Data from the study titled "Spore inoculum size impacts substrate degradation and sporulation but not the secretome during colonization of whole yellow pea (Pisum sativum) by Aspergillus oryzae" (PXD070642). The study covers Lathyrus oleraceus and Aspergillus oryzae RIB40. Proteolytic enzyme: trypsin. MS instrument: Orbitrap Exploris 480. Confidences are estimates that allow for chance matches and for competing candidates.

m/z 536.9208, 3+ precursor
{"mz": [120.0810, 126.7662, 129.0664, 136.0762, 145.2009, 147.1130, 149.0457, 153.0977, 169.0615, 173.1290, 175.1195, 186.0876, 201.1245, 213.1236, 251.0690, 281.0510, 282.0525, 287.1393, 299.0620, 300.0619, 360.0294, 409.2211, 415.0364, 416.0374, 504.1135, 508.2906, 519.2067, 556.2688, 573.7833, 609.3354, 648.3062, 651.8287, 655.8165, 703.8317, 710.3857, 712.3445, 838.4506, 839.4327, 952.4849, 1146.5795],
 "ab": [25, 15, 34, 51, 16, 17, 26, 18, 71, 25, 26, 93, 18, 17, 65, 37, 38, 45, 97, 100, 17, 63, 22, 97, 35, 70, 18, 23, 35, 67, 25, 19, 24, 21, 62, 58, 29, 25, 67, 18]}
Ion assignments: [(120.08, "imm. F"), (129.07, "int. GA"), (136.08, "imm. Y"), (169.06, "b2-NH3"), (173.13, "int. TV-CO"), (175.12, "y1"), (186.09, "b2"), (201.12, "int. TV"), (409.22, "y3"), (508.29, "y4"), (573.78, "y11^2"), (609.34, "y5"), (703.83, "y13-NH3^2"), (710.39, "y6"), (712.34, "y13^2"), (838.45, "y8"), (952.48, "y9"), (1146.58, "y11")]
Top hit: GQNYGHNGATTVSFR - high
Molecular formula: C68H101N23O23
Precursor mass error: -2.2 ppm
Share of listed intensity explained: 51%
Bond coverage: 9 of 14
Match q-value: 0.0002
Source protein: DNA, SC102 (AO090102000092, Q2UB64)
Protein positions: 63-77